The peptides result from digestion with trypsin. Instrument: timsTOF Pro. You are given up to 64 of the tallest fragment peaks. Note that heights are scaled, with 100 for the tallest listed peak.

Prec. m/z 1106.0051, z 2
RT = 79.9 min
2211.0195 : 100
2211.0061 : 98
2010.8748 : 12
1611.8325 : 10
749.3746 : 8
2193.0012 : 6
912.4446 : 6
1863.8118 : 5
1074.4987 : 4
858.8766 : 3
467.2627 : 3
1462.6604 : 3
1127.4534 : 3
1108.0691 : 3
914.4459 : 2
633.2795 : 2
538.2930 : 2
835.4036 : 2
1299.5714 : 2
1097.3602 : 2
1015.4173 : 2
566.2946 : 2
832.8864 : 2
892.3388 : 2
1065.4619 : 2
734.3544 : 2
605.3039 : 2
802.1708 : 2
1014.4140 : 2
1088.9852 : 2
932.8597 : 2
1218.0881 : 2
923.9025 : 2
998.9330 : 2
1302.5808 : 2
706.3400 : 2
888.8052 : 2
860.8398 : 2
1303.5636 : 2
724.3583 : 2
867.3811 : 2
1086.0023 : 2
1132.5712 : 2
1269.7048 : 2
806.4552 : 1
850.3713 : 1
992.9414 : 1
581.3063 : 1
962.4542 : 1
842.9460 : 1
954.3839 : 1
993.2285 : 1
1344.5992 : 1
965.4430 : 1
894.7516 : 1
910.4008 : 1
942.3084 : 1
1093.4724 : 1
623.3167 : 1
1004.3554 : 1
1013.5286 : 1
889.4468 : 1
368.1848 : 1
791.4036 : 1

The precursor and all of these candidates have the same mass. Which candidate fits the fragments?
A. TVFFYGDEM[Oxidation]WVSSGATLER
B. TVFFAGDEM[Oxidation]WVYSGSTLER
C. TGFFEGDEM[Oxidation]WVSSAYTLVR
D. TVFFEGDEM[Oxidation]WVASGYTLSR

Answer: B (TVFFAGDEM[Oxidation]WVYSGSTLER). Matched b and y ions per candidate: 3 for A, 11 for B, 0 for C and 3 for D.

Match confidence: near certain, 99%
Fragment matches: b5 566.2946 | b6-H2O 605.3039 | b6 623.3167 | y7 749.3746 | y15-NH3²⁺ 850.3713 | y15²⁺ 858.8766 | b8 867.3811 | y8 912.4446 | y16-NH3²⁺ 923.9025 | b9 1014.4140 | b9 iso1 1015.4173 | b11 1299.5714 | y11 1344.5992 | y16 1863.8118 | y17 2010.8748 | p 2211.0061